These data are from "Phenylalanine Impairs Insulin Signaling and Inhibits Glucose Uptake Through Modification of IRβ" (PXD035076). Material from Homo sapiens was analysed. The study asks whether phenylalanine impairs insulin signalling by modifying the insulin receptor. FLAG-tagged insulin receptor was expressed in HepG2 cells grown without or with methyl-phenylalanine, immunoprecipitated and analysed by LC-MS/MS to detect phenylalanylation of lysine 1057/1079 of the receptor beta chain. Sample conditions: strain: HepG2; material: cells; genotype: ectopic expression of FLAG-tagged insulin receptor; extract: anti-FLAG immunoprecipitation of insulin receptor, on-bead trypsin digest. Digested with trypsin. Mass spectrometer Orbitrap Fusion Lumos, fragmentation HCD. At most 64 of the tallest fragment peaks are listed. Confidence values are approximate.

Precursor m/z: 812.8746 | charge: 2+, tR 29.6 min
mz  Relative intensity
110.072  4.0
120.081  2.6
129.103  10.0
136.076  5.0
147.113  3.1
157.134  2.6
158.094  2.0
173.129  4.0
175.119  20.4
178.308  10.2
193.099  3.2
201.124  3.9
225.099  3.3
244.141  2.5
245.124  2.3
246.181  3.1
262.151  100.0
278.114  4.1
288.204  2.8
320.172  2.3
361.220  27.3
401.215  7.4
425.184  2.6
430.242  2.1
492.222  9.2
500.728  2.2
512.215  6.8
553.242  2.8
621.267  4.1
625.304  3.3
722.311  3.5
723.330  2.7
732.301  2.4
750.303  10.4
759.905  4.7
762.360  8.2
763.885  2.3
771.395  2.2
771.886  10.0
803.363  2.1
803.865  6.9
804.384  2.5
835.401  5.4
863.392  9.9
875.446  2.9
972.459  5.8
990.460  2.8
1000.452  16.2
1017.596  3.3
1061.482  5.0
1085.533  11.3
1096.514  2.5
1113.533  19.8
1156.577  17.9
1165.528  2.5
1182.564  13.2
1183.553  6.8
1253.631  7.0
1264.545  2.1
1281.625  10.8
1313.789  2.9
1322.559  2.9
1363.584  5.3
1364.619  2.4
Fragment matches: 175.119 (y1) | 262.151 (y2) | 361.220 (y3) | 512.215 (y4) | 625.304 (y5) | 762.360 (y6) | 875.446 (y7) | 320.172 (b2) | 492.222 (b4) | 621.267 (b5) | 750.303 (b6) | 863.392 (b7) | 1000.452 (b8) | 500.728 (b8++) | 1113.533 (b9) | 1264.545 (b10) | 1363.584 (b11) | 158.094 (y1-NH3) | 244.141 (y2-H2O) | 245.124 (y2-NH3) | 732.301 (b6-H2O) | 1096.514 (b9-NH3) | 722.311 (a6) | 835.401 (a7) | 972.459 (a8) | 1085.533 (a9) | 803.865 (parent-H2O++) | 110.072 (H immonium) | 136.076 (Y immonium)
Likeliest peptide: RYGDEELHLC[Trioxidation]VSR, high
Mods: trioxidation on C10
Chemical formula: C66H105N21O25S
Error: +2.2 ppm
Matched intensity: 64%
Backbone bonds with an ion: 10 of 12
From protein: Insulin receptor (INSR, P06213)
Location: 890-902
Measured neutral mass: 1623.735 Da
Order not fixed by the main ion series: R1-Y2, G3-D4